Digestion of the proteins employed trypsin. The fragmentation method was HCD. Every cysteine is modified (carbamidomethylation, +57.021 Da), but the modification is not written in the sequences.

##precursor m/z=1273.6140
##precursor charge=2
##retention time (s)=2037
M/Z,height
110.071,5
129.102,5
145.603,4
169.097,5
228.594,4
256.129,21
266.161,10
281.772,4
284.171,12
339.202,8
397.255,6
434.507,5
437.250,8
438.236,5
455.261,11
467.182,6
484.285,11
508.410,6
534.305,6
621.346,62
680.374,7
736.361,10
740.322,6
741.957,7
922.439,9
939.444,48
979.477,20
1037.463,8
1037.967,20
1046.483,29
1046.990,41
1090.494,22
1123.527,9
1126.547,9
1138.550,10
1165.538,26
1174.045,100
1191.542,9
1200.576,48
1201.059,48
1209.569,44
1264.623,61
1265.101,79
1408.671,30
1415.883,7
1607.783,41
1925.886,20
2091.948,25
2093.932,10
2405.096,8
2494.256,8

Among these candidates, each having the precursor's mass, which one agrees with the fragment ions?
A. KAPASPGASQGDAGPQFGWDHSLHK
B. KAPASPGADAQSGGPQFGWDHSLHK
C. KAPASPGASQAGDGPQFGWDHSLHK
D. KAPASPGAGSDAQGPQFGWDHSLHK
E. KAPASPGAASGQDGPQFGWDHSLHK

Option: D; peptide: KAPASPGAGSDAQGPQFGWDHSLHK. Matched fragment ions of the b and y series: 18 for A, 18 for B, 18 for C, 20 for D and 18 for E.

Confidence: high
Peaks accounted for:
- y23++, 1174.045
- p-NH3++, 1265.101
- y5, 621.346
- p-H2O++, 1264.623
- b11, 939.444
- y24-NH3++, 1201.059
- b24++, 1200.576
- y24++, 1209.569
- y20++ 13C, 1046.990
- y14, 1607.783
- y12, 1408.671
- y20++, 1046.483
- y23-NH3++, 1165.538
- y20, 2091.948
- internal PAS, 256.129
- y8, 979.477
- y20-NH3++, 1037.967
- b20, 1925.886
- y2, 284.171
- y4, 484.285
- b5, 455.261
- b13, 1138.550
- y2-H2O, 266.161
- y6, 736.361
- b24-H2O++, 1191.542
- y9, 1126.547
- b23-NH3++, 1123.527
- y7, 922.439
- b5-H2O, 437.250
- y20-H2O++, 1037.463
- b8, 680.374
- y3, 397.255
- b6-H2O, 534.305
- b5-NH3, 438.236
- y1-H2O, 129.102
- Imm-H, 110.071
- internal AP, 169.097